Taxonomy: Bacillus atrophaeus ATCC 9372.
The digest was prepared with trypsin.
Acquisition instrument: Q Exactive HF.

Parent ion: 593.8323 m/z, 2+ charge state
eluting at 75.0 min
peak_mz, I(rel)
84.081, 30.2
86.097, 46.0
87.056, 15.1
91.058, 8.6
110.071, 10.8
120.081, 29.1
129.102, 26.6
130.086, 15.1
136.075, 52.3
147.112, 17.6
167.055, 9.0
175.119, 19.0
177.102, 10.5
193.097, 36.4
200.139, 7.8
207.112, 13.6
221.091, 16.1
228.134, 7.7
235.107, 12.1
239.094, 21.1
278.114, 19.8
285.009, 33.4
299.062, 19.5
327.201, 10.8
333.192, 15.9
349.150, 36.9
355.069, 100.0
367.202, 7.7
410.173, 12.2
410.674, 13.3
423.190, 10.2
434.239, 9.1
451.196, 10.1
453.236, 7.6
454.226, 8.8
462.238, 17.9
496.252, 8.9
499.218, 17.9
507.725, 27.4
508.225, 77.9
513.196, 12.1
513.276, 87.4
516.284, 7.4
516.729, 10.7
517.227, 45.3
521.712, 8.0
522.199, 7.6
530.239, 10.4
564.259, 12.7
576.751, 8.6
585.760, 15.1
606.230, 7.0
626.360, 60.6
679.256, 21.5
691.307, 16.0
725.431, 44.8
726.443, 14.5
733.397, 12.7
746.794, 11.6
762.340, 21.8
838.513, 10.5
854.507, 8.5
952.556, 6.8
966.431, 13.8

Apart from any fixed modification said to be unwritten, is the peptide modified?
No, there is none to report.

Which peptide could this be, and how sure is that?
* AYNLVIPPSGR - 99%

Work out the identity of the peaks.
513.276 is y5, 626.360 is y6, 136.075 is Imm-Y, 86.097 is Imm-L/I, 725.431 is y7, 349.150 is b3, 175.119 is y1, 462.238 is b4, 87.056 is Imm-N, 207.112 is a2, 235.107 is b2, 327.201 is internal-NLV, 838.513 is y8, 434.239 is a4, 496.252 is y5-NH3, 952.556 is y9

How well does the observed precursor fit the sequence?
The mass error is -0.5 ppm, as the calculated m/z is 593.8326.

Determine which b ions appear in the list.
b2, b3 and b4.